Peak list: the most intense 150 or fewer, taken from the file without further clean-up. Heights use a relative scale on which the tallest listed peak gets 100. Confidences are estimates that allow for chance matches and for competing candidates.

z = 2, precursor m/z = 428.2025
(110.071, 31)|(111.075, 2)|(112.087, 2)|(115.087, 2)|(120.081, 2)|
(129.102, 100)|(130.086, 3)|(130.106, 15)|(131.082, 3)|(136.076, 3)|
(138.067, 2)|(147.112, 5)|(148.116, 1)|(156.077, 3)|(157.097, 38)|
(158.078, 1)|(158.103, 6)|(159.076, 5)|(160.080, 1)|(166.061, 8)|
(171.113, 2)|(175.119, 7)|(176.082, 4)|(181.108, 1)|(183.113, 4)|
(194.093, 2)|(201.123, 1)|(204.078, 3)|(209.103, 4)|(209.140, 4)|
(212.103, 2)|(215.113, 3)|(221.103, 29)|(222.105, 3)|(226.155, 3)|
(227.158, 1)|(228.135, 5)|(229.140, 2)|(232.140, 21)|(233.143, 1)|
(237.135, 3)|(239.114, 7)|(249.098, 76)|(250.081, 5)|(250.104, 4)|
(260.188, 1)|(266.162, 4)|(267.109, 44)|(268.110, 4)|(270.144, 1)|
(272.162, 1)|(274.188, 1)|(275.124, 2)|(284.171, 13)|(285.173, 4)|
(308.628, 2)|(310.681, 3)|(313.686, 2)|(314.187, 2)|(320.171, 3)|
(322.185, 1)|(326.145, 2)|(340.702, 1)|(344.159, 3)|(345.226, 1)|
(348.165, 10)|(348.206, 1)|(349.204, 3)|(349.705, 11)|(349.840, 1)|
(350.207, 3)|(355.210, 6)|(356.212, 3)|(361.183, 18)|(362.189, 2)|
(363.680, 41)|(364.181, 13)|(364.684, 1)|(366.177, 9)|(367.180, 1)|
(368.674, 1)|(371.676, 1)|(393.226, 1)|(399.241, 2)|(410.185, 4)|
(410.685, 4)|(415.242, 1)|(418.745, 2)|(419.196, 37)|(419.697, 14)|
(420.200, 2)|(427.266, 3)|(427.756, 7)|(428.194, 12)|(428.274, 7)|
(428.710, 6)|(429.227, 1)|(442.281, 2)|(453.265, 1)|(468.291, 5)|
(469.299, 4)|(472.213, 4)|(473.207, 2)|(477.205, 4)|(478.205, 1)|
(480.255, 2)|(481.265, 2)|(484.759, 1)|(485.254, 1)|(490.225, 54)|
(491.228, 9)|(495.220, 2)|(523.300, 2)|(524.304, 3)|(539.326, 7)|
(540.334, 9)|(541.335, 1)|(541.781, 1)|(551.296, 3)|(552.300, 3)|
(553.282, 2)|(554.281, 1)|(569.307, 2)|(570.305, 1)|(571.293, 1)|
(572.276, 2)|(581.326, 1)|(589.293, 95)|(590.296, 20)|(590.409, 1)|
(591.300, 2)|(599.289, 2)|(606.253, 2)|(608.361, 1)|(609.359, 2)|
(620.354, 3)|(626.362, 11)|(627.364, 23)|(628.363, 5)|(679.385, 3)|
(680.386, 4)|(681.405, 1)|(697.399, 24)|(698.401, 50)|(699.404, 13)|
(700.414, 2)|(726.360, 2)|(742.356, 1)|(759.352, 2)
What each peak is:
y5 589.293
b2-H2O 249.098
y4 490.225
b2 267.109
y6++ 363.680
H immonium 110.071
y5 13C 590.296
y6++ 13C 364.181
b3-H2O 348.165
y4 13C 491.228
b3 366.177
y1 175.119
a2 239.114
y4-H2O 472.213
b2 13C 268.110
b2-H2O 13C 250.104
int. HV-CO 209.140
int. HV 237.135
R-NH3 immonium 112.087
y5 13C2 591.300
H immonium 13C 111.075
int. VA 171.113
b3 13C 367.180
y6++ 13C2 364.684
Match: EHVADER
Estimated confidence: 98%
Modified residues: none | Chemical formula: C34H54N12O14 | Calculated mass: 854.3882 Da | Error: +2.6 ppm | Intensity explained: 39% | Bond coverage: 4 of 6 | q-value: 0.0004 | From protein: Methyltransferase like 7A, isoform CRA_a (Mettl7a, A6KCI6) | Organism: Rattus norvegicus | Precursor neutral mass: 854.390 Da | Residues the ladder does not order: A4-E6

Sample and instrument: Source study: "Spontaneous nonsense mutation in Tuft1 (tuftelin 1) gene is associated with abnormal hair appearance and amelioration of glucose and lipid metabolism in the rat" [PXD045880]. Material from Rattus norvegicus was analysed. Sample conditions: strain: BXH6 recombinant inbred; material: liver; genotype: wild type. Digested with trypsin. The spectra come from Orbitrap Exploris 480, and fragmentation was by HCD.